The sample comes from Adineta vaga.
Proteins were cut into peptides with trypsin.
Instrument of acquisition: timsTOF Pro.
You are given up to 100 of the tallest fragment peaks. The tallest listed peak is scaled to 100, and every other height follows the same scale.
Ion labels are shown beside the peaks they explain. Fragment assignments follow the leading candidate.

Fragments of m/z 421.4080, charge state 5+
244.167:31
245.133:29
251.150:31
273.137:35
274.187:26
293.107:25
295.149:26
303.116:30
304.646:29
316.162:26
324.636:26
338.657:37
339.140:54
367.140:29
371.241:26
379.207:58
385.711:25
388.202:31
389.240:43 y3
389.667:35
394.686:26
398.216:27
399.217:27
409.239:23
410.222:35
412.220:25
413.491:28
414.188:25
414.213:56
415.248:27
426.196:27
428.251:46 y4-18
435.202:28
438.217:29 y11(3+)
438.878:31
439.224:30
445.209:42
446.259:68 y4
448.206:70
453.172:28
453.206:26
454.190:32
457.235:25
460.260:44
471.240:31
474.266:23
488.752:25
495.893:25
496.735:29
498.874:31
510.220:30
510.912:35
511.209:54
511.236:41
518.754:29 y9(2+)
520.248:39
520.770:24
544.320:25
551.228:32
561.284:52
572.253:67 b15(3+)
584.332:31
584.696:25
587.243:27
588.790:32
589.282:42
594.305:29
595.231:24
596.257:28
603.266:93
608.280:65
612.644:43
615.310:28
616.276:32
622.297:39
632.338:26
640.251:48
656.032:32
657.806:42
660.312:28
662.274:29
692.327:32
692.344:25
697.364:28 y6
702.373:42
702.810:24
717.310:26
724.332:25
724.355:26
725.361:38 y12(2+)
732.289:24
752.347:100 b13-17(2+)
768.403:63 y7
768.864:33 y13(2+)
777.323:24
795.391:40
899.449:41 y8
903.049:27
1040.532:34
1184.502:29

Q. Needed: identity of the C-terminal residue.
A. Lysine (K)

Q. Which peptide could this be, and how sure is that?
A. AMLHNSHLYHMANHGELK (prob. 0.99)

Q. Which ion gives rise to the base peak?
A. Assignment for m/z 752.347: b13-17(2+), i.e. the first 13 residues (AMLHNSHLYHMAN), charge 2+ after loss of ammonia.